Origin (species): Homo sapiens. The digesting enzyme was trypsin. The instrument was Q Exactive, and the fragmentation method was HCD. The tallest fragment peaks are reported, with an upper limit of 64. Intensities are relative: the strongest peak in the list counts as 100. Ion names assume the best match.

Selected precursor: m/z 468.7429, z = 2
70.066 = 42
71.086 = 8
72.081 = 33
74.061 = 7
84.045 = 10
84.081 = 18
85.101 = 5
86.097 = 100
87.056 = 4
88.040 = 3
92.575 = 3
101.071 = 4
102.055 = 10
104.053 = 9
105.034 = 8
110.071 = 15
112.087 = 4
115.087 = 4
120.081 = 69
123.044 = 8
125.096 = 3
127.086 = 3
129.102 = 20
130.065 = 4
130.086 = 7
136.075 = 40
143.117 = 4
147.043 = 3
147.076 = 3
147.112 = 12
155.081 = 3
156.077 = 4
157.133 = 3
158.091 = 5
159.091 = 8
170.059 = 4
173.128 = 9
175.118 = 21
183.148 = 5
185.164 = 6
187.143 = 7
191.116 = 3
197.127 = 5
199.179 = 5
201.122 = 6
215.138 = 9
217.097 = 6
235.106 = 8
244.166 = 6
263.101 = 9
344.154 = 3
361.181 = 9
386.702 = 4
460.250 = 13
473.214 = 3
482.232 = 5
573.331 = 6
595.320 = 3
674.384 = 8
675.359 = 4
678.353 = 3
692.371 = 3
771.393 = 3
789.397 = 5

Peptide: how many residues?
Residue count: 8.

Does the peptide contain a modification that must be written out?
No, there is none to report.

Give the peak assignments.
[(175.118, "y1"), (361.181, "y3"), (460.250, "y4"), (573.331, "y5"), (674.384, "y6"), (789.397, "y7"), (263.101, "b2"), (158.091, "y1-NH3"), (344.154, "y3-NH3"), (771.393, "y7-H2O"), (235.106, "a2"), (187.143, "internal-TL-CO"), (197.127, "internal-TL-H2O"), (215.138, "internal-TL"), (72.081, "imm(V)"), (74.061, "imm(T)"), (84.045, "imm(E-H2O)"), (86.097, "imm(L/I)"), (88.040, "imm(D)"), (102.055, "imm(E)"), (112.087, "imm(R-NH3)"), (120.081, "imm(F)")]

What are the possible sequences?
FDTLVGER - almost certain, 99%

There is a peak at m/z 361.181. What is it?
The signal at m/z 361.181 is annotated y3: the last 3 residues (GER), charge 1+.

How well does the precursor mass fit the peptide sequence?
The error is 0.0 ppm, given a calculated m/z of 468.7429.

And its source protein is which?
Phosphatidylcholine translocator ABCB4 (ABCB4, P21439), residues 522 to 529 (other genes whose proteins hold it: 1).